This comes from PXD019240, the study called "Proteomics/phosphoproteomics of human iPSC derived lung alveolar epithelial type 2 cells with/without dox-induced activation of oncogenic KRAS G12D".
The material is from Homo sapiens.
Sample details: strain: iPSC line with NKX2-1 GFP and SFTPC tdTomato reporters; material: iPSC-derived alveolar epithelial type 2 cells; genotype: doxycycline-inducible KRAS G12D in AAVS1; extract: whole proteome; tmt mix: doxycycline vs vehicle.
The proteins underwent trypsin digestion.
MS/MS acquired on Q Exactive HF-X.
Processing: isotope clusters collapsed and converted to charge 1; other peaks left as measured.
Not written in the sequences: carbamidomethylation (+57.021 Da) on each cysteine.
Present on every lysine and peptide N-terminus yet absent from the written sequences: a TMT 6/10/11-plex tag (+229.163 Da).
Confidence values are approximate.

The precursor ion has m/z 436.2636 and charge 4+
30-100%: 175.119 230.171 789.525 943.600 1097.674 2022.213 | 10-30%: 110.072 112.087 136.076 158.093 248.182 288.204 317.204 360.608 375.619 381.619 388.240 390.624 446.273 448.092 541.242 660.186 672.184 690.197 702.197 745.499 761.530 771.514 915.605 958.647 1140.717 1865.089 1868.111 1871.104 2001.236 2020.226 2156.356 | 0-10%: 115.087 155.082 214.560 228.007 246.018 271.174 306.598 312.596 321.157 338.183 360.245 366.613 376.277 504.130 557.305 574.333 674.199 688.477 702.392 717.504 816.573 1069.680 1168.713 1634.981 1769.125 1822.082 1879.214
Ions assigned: imm. R-NH3 at 112.087; y1-NH3 at 158.093; y1 at 175.119; intact tag at 230.171; y2-NH3 at 271.174; y2 at 288.204; y4 at 446.273; y5-NH3 at 557.305; y5 at 574.333; b2 at 688.477; y7 at 702.392; a3 at 761.530; b3-H2O at 771.514; b3 at 789.525; a5 at 915.605; b5 at 943.600; a7 at 1069.680; b7 at 1097.674; a8 at 1140.717; b8 at 1168.713
Putative peptide: TKTPGPGAQSALR
ID confidence: 99%
Other candidates: -
Modifications: only the fixed ones; Chemical formula: C70[13C]8H134N20[15N]2O22; Theoretical neutral mass: 1741.0252 Da; Backbone bonds with an ion: 9 of 12; From protein: Small ribosomal subunit protein uS11 (RPS14, P62263); Order not fixed by the main ion series: T1-K2, P4-G5, S10-A11